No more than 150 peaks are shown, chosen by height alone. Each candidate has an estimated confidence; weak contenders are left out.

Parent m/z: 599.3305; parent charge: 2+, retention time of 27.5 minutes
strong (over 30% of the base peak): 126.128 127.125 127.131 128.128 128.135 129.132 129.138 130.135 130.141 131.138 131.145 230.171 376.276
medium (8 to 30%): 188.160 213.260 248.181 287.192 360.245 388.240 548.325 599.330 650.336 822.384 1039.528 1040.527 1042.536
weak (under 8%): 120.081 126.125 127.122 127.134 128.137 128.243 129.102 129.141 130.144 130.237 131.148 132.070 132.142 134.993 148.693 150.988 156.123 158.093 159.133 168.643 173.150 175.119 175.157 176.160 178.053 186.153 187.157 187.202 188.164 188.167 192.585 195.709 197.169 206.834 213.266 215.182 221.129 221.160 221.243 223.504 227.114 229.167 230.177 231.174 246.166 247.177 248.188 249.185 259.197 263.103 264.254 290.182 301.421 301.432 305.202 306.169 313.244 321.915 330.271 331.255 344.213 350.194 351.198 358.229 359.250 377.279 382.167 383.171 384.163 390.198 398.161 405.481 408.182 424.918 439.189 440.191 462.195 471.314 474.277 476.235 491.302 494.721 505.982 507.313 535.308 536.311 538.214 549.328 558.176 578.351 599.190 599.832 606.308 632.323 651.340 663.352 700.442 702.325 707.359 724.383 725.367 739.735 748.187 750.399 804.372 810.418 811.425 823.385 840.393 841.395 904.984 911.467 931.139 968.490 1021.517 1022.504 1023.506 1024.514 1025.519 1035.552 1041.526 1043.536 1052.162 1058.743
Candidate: [TMT6plex]-GTFDGDK[TMT6plex]
Confidence: 99%
Modifications: a TMT 6/10/11-plex tag on the N-terminus and a TMT 6/10/11-plex tag on K7; Calculated mass: 1196.6443 Da; Explained intensity: 82%; Backbone bonds with an ion: 6 of 6; Source protein: Pumilio homolog 1 (Pum1, Q80U78); Observed mass: 1196.646 Da; Order not shown by the fragments: none
Identified fragments: Imm-F 120.081, reporter 126.125, reporter 126.128, reporter 127.122, reporter 127.125, reporter 127.131, reporter 127.134, reporter 128.128, reporter 128.135, reporter 128.137, reporter 129.132, reporter 129.138, reporter 129.141, reporter 130.135, reporter 130.141, reporter 130.144, reporter 131.138, reporter 131.145, reporter 131.148, tag ion 230.171, tag ion M+1 231.174, a_1 259.197, b_1 287.192, y_1-NH3 359.250, a_2 360.245, y_1 376.276, y_1 M+1 377.279, b_2 388.240, y_2-NH3 474.277, y_2 491.302, a_3 507.313, b_3 535.308, b_3 M+1 536.311, y_3 548.325, y_3 M+1 549.328, precursor++ 599.330, precursor++ M+1 599.832, b_4-H2O 632.323, b_4 650.336, b_4 M+1 651.340, y_4 663.352, b_5 707.359, b_6-H2O 804.372, y_5 810.418, y_5 M+1 811.425, b_6 822.384, b_6 M+1 823.385, y_6 911.467

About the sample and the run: Sample source (organism): Mus musculus. Conditions of this sample: run type: fraction series; material: hippocampus; time: 12 months of age; extract: RIPA-insoluble fraction (8 M urea, 2% SDS); tmt mix: wild type and N40K transgenic; fraction: 35. Proteins were digested with trypsin. Run on Q Exactive HF, fragmented with HCD.